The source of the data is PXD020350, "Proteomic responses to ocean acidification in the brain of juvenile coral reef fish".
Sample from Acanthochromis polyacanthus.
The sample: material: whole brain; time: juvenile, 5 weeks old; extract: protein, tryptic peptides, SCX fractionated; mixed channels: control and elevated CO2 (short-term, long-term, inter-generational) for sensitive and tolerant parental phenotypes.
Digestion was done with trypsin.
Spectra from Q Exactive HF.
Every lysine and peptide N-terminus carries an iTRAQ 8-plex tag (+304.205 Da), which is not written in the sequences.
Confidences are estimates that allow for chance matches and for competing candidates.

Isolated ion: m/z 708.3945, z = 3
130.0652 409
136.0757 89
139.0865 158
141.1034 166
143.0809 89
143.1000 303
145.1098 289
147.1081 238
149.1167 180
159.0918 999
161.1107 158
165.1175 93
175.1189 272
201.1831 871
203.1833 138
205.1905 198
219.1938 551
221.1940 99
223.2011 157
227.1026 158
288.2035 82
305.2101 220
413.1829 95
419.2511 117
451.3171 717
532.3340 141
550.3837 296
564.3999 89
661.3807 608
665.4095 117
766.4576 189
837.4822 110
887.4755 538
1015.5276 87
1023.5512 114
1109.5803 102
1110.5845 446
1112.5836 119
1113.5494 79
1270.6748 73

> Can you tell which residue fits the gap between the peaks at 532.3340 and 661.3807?
Peak-to-peak difference 129.0467; matches glutamate (E), residue mass 129.0426.

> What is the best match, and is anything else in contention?
* NLEPEWAAAATDVK: 90%

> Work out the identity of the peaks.
* 451.3171 = y1
* 550.3837 = y2
* 665.4095 = y3
* 766.4576 = y4
* 837.4822 = y5
* 419.2511 = b1
* 532.3340 = b2
* 661.3807 = b3
* 887.4755 = b5
* 413.1829 = internal-PEW
* 159.0918 = W immonium
* 305.2101 = tag ion

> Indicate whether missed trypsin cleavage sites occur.
Zero.